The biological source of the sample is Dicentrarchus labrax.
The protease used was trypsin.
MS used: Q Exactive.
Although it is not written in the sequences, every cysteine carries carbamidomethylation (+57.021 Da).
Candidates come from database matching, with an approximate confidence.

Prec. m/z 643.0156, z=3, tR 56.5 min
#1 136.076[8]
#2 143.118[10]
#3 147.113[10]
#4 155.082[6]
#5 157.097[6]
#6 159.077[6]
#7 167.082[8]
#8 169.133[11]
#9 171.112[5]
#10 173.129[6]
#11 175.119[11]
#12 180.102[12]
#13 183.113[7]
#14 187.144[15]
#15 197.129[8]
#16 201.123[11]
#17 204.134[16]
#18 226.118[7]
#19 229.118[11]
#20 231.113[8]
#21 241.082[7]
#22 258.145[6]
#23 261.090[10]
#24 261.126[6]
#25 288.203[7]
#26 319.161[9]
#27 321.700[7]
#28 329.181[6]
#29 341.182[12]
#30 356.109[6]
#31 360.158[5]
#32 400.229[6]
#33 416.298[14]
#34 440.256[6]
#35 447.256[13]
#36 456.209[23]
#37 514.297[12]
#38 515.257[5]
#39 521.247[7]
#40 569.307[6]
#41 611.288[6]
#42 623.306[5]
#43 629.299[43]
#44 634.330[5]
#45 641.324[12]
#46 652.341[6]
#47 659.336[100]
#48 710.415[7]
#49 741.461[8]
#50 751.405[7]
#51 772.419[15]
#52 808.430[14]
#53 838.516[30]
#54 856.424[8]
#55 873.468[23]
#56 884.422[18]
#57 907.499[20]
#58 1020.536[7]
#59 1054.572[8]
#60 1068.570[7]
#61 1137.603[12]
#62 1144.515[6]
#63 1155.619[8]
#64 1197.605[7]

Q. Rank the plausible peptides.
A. KDGHTIVGVFTIPDKDGK
Match confidence: 99%
Alternative assignments: nothing close

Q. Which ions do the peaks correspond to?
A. 147.11 is y1, 157.10 is VG internal, 204.13 is y2, 226.12 is b2-H2O, 261.13 is b5-H2O²⁺, 319.16 is y3, 341.18 is PDK internal, 447.26 is y4, 456.21 is PDKD internal, 521.25 is b5-H2O, 569.31 is b11-H2O²⁺, 634.33 is b6-H2O, 641.32 is y6-H2O, 652.34 is b6, 659.34 is y6, 751.41 is b7, 772.42 is y7, 808.43 is b8, 873.47 is y8, 907.50 is b9, 1020.54 is y9, 1054.57 is b10, 1137.60 is b11-H2O, 1155.62 is b11

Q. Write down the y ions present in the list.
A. y1, y2, y3, y4, y6, y7, y8 and y9.